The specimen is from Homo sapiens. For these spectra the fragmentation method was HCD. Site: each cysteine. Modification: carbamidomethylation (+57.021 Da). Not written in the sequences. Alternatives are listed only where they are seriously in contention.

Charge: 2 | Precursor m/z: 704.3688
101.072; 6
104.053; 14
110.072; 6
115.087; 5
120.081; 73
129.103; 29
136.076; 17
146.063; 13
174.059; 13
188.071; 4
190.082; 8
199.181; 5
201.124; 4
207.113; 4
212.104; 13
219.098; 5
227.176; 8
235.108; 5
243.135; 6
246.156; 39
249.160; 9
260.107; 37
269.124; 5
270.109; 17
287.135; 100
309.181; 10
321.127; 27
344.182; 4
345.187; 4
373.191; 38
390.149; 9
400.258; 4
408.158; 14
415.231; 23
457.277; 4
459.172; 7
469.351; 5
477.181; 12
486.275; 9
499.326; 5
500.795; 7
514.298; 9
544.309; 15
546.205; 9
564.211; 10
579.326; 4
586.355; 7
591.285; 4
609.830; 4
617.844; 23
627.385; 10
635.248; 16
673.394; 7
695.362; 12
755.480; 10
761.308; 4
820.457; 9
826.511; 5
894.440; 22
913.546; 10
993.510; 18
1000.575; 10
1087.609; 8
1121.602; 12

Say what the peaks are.
| m/z | ion |
|---|---|
| 190.082 | y2 +NG |
| 287.135 | y3 +P |
| 415.231 | y4 +K |
| 514.298 | y5 +V |
| 627.385 | y6 +I |
| 755.480 | y7 +K |
| 826.511 | y8 +A |
| 913.546 | y9 +S |
| 457.277 | y9^2 |
| 1000.575 | y10 +S |
| 500.795 | y10^2 |
| 1087.609 | y11 +S |
| 544.309 | y11^2 |
| 617.844 | y12^2 +F |
| 174.059 | b1 +(+42.01)-M |
| 321.127 | b2 +F |
| 408.158 | b3 +S |
| 894.440 | b8 |
| 993.510 | b9 +V |
| 1121.602 | b10 +K |
| 609.830 | b11^2 +P |
| 269.124 | y3-H2O |
| 270.109 | y3-NH3 |
| 390.149 | b3-H2O |
| 477.181 | b4-H2O |
| 564.211 | b5-H2O |
| 635.248 | b6-H2O |
| 146.063 | a1 |
| 695.362 | p-H2O^2 |
| 207.113 | internal FS-CO |
| 212.104 | internal PN |
| 235.108 | internal FS |
| 400.258 | internal SAKI |
| 469.351 | internal KIVK |
| 104.053 | imm(M) |
| 120.081 | imm(F) |

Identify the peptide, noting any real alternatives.
(+42.01)-MFSSSAKIVKPNG
Assignment confidence: very high, 99%
Runners-up: none

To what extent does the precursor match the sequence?
Taking 704.3687 as the calculated m/z, the error equals +0.2 ppm.

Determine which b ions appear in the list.
b1, b2, b3, b8, b9, b10 and b11.